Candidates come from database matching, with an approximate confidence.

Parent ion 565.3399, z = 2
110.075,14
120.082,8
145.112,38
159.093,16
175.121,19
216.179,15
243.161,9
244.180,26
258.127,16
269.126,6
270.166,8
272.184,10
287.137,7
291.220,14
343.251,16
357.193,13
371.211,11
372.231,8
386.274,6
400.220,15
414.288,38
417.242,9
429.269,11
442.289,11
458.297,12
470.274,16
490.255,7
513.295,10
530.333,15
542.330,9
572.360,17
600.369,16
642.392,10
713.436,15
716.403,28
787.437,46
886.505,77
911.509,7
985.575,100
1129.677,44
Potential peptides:
- [iTRAQ4plex]-VVAWLLER, probability 0.99
Formula: C51[13C]3H88N13[15N]O12
Calculated mass: 1128.6777 Da
Precursor error: -11.0 ppm
Matched intensity: 58%
Bonds covered: 6 of 7
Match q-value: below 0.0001
Species: Acidithiobacillus ferrooxidans
Observed mass: 1128.665 Da
Order not fixed by the main ion series: L6-E7
Fragment matches:
cleaved tag: 145.112
immonium W: 159.093
y1: 175.121
a1: 216.179
b1: 244.180
internal AW: 258.127
y2-17: 287.137
b2: 343.251
internal VAW: 357.193
internal AWL: 371.211
y3-17: 400.220
b3: 414.288
y3: 417.242
y4-17: 513.295
y4: 530.333
b4: 600.369
b5: 713.436
y5: 716.403
y6: 787.437
y7: 886.505

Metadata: Source organism: Acidithiobacillus ferrooxidans ATCC 53993. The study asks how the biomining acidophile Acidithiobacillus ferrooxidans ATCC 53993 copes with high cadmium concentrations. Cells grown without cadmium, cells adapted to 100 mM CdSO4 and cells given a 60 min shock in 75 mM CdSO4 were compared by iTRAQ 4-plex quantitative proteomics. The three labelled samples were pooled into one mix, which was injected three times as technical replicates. The peptides result from digestion with trypsin. MS instrument: TripleTOF 5600.